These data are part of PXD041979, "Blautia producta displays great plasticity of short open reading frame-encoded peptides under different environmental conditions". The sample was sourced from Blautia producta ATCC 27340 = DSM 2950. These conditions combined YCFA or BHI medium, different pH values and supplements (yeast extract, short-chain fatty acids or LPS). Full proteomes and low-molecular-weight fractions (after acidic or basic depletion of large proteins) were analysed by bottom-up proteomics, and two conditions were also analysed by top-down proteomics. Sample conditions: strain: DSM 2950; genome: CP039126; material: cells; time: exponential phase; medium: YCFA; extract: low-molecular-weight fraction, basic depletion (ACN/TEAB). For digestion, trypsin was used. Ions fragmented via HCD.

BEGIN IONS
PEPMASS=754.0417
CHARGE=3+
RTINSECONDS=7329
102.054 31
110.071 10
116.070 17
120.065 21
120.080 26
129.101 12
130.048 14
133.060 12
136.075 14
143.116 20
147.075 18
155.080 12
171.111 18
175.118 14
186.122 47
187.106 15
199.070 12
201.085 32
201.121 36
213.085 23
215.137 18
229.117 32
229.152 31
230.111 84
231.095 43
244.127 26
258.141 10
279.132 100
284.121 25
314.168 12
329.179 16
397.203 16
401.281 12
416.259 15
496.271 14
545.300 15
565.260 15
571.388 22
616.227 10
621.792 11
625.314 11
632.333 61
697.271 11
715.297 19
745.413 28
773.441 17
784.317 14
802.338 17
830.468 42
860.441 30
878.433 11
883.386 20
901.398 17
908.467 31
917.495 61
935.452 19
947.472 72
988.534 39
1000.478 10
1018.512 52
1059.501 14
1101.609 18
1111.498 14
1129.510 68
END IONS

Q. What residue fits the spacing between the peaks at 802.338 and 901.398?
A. Gap: 99.060 | Match: valine (V) | Residue mass: 99.068

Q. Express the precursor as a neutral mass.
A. Evaluating 3 × (m/z − 1.00728) gives 2259.103 Da.

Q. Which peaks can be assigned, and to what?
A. a1 = 102.054, immonium H = 110.071, immonium Y = 136.075, y1 = 175.118, int. AVS = 258.141, y4 = 416.259, y5 = 545.300, b10++ = 565.260, b5 = 616.227, y6 = 632.333, b6 = 715.297, y7 = 745.413, b7-H2O = 784.317, b7 = 802.338, y8 = 860.441, b8-H2O = 883.386, b8 = 901.398, y9 = 947.472, y10 = 1018.512, b10-H2O = 1111.498, b10 = 1129.510

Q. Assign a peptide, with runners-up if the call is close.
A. EYDHAVSVLDIASDISEGLAR (high, 99%)